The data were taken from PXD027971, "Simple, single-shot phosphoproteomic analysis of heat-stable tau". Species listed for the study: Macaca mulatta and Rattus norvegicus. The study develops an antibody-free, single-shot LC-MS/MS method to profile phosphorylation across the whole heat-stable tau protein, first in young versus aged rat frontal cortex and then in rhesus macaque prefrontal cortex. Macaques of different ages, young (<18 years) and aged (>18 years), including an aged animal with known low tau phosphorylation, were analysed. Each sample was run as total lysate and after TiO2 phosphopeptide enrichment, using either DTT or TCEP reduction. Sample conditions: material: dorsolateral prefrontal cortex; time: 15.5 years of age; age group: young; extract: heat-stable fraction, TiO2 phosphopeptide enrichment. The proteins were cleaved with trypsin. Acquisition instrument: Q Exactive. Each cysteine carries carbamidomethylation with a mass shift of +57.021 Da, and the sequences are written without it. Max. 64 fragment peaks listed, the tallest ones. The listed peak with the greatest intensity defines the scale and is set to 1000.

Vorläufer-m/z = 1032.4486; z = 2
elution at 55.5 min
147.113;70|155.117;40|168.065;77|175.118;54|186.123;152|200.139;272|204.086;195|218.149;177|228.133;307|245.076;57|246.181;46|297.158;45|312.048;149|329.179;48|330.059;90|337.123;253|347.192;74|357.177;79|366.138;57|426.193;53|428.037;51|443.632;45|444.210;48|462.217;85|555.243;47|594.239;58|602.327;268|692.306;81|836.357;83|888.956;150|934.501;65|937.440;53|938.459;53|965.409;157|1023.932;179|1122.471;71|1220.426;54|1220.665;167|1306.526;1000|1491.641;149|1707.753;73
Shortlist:
  NLESEGKPEDEGSTEDEAK | 99%
Calculated monoisotopic mass: 2062.8815 Da | Error: +0.6 ppm | Matched intensity: 60% | Bond coverage: 12 of 18 | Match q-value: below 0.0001 | Source protein: Transcription elongation factor A like 5 (TCEAL5, F6XD25) | Location: 17-35 | Protein's organism: Macaca mulatta | Precursor neutral mass: 2062.883 Da | Residues the ladder does not order: N1-L2, G6-K7, P8-D10, G12-S13, T14-E15
Peak annotations:
* 147.11 = y_1
* 218.15 = y_2
* 347.19 = y_3
* 462.22 = y_4
* 692.31 = y_6
* 836.36 = y_8
* 965.41 = y_9
* 1306.53 = y_12
* 1491.64 = y_14
* 228.13 = b_2
* 357.18 = b_3
* 444.21 = b_4
* 426.19 = b_4-H2O
* 555.24 = b_5-H2O
* 200.14 = a_2
* 329.18 = a_3
* 1023.93 = precursor-NH3^2
* 186.12 = GK internal
* 245.08 = ED internal